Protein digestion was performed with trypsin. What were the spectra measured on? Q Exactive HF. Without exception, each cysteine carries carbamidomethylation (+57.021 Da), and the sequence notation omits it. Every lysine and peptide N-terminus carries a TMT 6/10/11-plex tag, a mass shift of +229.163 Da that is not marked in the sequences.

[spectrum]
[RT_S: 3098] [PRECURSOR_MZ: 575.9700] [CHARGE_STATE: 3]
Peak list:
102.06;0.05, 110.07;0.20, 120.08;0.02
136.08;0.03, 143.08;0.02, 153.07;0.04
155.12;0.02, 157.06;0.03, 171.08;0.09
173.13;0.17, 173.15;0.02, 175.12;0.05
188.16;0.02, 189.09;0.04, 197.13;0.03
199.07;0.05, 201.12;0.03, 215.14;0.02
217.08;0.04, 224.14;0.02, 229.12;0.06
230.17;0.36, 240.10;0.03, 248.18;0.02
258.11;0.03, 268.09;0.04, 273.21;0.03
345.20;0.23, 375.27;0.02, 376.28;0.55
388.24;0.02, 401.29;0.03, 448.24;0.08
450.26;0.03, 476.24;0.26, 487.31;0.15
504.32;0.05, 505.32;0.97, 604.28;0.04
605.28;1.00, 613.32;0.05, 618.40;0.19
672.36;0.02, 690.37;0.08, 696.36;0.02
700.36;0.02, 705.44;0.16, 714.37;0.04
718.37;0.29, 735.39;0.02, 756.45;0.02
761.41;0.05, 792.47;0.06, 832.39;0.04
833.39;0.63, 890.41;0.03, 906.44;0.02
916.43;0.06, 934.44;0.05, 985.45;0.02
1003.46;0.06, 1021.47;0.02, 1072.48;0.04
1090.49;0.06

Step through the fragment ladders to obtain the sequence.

Neutral precursor mass: 1724.888 Da, from m/z 575.9700 at charge 3+.

y-ion ladder, read starting at the C-terminus, from H2O plus a proton (19.018):
y1 376.28: +357.26 = K(+229.16)
y2 505.32: +129.04 = E
y3 618.40: +113.08 = L/I
y4 705.44: +87.04 = S
y5 792.47: +87.03 = S
What is left from the last y ion to MH+: 933.43 = a stretch that the mass alone does not identify

b ladder (N-terminus first), start = proton (1.007):
b1 345.20: +344.19 = D with the terminal +229.16
b2 476.24: +131.04 = M
b3 605.28: +129.04 = E
b4 718.37: +113.09 = L/I
b5 833.39: +115.02 = D
b6 934.44: +101.05 = T
b7 1021.47: +87.03 = S

The matching sequence is DMELDTSSIEK, which has a calculated mass of 1724.891 Da. The mass differences alone cannot distinguish L from I.

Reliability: 90%
Fragment assignments:
* 376.28 = y1
* 505.32 = y2
* 618.40 = y3
* 705.44 = y4
* 792.47 = y5
* 345.20 = b1
* 476.24 = b2
* 605.28 = b3
* 718.37 = b4
* 833.39 = b5
* 934.44 = b6
* 1021.47 = b7
* 487.31 = y2-18
* 700.36 = b4-18
* 916.43 = b6-18
* 1003.46 = b7-18
* 1090.49 = b8-18
* 448.24 = a2
* 690.37 = a4
* 906.44 = a6
* 171.08 = TS-18 internal
* 173.13 = SI-28 internal
* 189.09 = TS internal
* 199.07 = DT-18 internal
* 201.12 = SI internal
* 217.08 = DT internal
* 229.12 = LD internal
* 102.06 = imm. E
* 230.17 = cleaved tag